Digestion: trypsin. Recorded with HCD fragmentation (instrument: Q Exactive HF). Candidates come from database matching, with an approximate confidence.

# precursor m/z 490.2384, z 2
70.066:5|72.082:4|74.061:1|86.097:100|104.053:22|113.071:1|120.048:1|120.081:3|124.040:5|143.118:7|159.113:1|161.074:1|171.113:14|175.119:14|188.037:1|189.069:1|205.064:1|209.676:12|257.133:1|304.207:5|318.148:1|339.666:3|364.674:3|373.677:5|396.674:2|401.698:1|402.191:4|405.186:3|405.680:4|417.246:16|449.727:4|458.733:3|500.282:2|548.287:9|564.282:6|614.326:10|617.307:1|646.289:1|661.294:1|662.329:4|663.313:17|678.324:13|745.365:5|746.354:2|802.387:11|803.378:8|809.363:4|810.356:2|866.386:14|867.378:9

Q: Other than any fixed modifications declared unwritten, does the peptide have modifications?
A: Yes, the peptide carries oxidation on M5.

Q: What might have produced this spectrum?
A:
1) LGMNM[+15.9949]IER | highly likely, 90%
2) LGM[+15.9949]NMIER | less likely, 5%

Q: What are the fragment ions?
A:
ion	m/z
immonium L/I	86.10
immonium M	104.05
a2	143.12
GM-CO internal	161.07
b2	171.11
y1	175.12
GM internal	189.07
y5^2	339.67
y6-NH3^2	396.67
y6^2	405.19
y3	417.25
y4-CH4SO	500.28
y4	564.28
y5-CH4SO	614.33
y5-NH3	661.29
y5	678.32
y6-CH4SO	745.37
y7-CH4SO	802.39
y6	809.36
y7	866.39